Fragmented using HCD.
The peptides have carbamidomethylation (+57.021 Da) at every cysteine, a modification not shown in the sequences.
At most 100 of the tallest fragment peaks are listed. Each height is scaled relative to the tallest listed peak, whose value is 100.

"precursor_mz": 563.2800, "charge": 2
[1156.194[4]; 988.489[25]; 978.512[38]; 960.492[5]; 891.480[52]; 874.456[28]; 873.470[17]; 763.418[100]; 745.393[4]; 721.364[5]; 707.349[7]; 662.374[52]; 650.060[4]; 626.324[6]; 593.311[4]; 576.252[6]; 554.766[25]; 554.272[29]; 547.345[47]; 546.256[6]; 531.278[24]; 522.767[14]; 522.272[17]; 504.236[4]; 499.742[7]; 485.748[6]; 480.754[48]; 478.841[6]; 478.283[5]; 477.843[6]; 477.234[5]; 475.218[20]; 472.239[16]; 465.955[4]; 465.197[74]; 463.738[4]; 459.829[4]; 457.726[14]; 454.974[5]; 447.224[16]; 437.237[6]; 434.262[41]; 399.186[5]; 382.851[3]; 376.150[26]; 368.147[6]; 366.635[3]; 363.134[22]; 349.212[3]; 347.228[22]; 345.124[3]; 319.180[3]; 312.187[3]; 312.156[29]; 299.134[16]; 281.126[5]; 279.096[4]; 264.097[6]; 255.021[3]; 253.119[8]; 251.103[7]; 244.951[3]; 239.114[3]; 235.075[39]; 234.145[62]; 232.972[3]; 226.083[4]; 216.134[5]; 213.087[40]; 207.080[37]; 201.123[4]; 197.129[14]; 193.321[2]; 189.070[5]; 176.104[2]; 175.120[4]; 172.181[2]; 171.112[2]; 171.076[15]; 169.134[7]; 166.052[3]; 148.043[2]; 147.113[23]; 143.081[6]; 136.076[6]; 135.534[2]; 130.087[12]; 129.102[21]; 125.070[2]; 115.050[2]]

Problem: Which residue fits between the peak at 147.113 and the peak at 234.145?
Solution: The gap equals 87.032 and corresponds to serine (S), which has a residue mass of 87.032.

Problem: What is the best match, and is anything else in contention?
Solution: M[Oxidation]SQTDLSLSK
P(correct): 0.99
Runners-up: none

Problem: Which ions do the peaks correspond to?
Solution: 147.113 y1 +K | 234.145 y2 +S | 347.228 y3 +L | 434.262 y4 +S | 547.345 y5 +L | 662.374 y6 +D | 763.418 y7 +T | 891.480 y8 +Q | 978.512 y9 +S | 235.075 b2 +M[Oxidation]S | 363.134 b3 +Q | 129.102 y1-18 | 130.087 y1-17 | 216.134 y2-18 | 873.470 y8-18 | 874.456 y8-17 | 437.237 y8-18(2+) | 960.492 y9-18 | 480.754 y9-18(2+) | 171.076 b2-64 | 299.134 b3-64 | 345.124 b3-18 | 207.080 a2 | 531.278 parent-64(2+) | 554.272 parent-18(2+) | 554.766 parent-17(2+) | 201.123 int. LS

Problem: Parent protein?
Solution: Serpin B6 (SERPINB6, P35237), residues 305 to 314.